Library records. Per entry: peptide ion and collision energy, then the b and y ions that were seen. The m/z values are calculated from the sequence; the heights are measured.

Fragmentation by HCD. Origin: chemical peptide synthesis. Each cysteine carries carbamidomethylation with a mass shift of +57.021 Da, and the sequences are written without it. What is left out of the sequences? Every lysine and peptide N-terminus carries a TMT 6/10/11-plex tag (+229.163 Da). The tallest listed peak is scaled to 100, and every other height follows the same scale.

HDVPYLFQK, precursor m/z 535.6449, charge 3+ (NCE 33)
> 241.632/3% b2 2+
> 252.671/3% y2 2+
> 291.166/14% b3 2+
> 326.205/9% y3 2+
> 339.692/30% b4 2+
> 367.229/4% b1
> 376.276/50% y1
> 421.224/19% b5 2+
> 477.766/4% b6 2+
> 482.256/40% b2
> 504.334/64% y2
> 512.805/5% y6 2+
> 581.324/100% b3
> 651.403/71% y3
> 678.377/3% b4
> 764.487/19% y4
> 841.441/40% b5
> 927.550/6% y5
> 954.525/13% b6
> 1024.603/1% y6
> 1101.593/2% b7

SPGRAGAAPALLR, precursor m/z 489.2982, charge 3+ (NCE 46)
> 175.119/100% y1
> 285.192/8% y5 2+
> 288.203/10% y2
> 314.192/8% b4 2+
> 317.202/52% b1
> 349.711/1% b5 2+
> 378.222/3% b6 2+
> 401.287/9% y3
> 413.740/14% b7 2+
> 449.259/40% b8 2+
> 471.276/17% b3
> 472.324/20% y4
> 497.785/37% b9 2+
> 533.304/28% b10 2+
> 569.377/40% y5
> 575.346/9% y12 2+
> 589.846/4% b11 2+
> 640.414/13% y6
> 711.451/8% y7
> 755.436/2% b6
> 768.473/23% y8
> 826.473/3% b7
> 839.510/25% y9
> 897.510/8% b8
> 994.563/9% b9
> 1065.600/4% b10

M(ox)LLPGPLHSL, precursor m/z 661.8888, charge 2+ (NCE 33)
> 110.071/100% immonium H
> 219.134/4% y2
> 356.193/58% y3
> 377.206/6% b1
> 469.277/2% y4
> 490.290/11% b2
> 552.826/45% b8 2+
> 566.330/6% y5
> 596.341/29% b9 2+
> 603.374/57% b3
> 623.351/2% y6
> 700.427/2% b4
> 720.404/16% y7
> 757.448/22% b5
> 833.488/1% y8
> 967.585/35% b7

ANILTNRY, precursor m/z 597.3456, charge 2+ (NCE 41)
> 182.081/5% y1
> 301.207/23% b1
> 338.182/6% y2
> 415.250/83% b2
> 452.225/6% y3
> 506.809/9% b7 2+
> 528.334/100% b3
> 553.273/9% y4
> 641.418/50% b4
> 666.357/10% y5
> 742.466/16% b5
> 779.441/7% y6
> 856.509/16% b6
> 893.484/14% y7

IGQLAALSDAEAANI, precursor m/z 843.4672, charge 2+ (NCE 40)
> 246.145/7% y2
> 343.254/8% b1
> 400.276/6% b2
> 528.334/27% b3
> 641.418/36% b4
> 712.456/60% b5
> 783.493/100% b6
> 896.577/20% b7
> 983.609/5% b8
> 1098.636/18% b9
> 1169.673/4% b10
> 1298.715/3% b11
> 1369.752/1% b12

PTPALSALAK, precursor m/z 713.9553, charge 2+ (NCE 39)
> 327.223/7% b1
> 376.276/80% y1
> 428.271/100% b2
> 447.313/65% y2
> 560.397/34% y3
> 596.361/37% b4
> 631.434/30% y4
> 709.445/31% b5
> 718.466/45% y5
> 796.477/25% b6
> 831.550/19% y6
> 867.514/29% b7
> 902.587/8% y7
> 980.598/16% b8
> 999.640/54% y8
> 1051.635/11% b9
> 1100.688/7% y9

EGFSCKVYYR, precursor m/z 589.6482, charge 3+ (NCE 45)
> 175.119/100% y1
> 338.182/16% y2
> 359.213/32% b1
> 416.234/39% b2
> 501.246/20% y3
> 563.303/34% b3
> 584.315/54% b6 2+
> 600.314/12% y4
> 633.849/16% b7 2+
> 650.335/18% b4
> 704.866/8% y9 2+
> 715.381/5% b8 2+
> 810.365/16% b5
> 1204.635/5% y7

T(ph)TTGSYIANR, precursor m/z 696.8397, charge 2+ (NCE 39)
> 175.119/100% y1
> 289.162/17% y2
> 360.199/20% y3
> 411.184/22% b1
> 473.283/16% y4
> 636.346/14% y5
> 723.378/15% y6
> 780.400/40% y7
> 881.448/38% y8
> 920.396/11% b6
> 982.495/58% y9
> 1104.518/5% b8

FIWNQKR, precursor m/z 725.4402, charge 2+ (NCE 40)
> 175.119/47% y1
> 377.239/100% b1
> 387.743/3% y4 2+
> 480.782/5% y5 2+
> 490.323/50% b2
> 532.377/8% y2
> 537.325/5% y6 2+
> 638.384/9% b6 2+
> 660.435/9% y3
> 676.402/23% b3
> 774.478/16% y4
> 790.445/22% b4
> 918.503/18% b5
> 960.558/38% y5
> 1073.642/33% y6

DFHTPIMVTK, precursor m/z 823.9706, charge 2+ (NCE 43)
> 345.197/100% b1
> 376.276/30% y1
> 477.323/32% y2
> 492.266/47% b2
> 576.392/13% y3
> 629.324/35% b3
> 707.432/14% y4
> 730.372/10% b4
> 820.516/4% y5
> 827.425/1% b5
> 917.569/18% y6
> 940.509/3% b6
> 1018.617/2% y7
> 1071.549/2% b7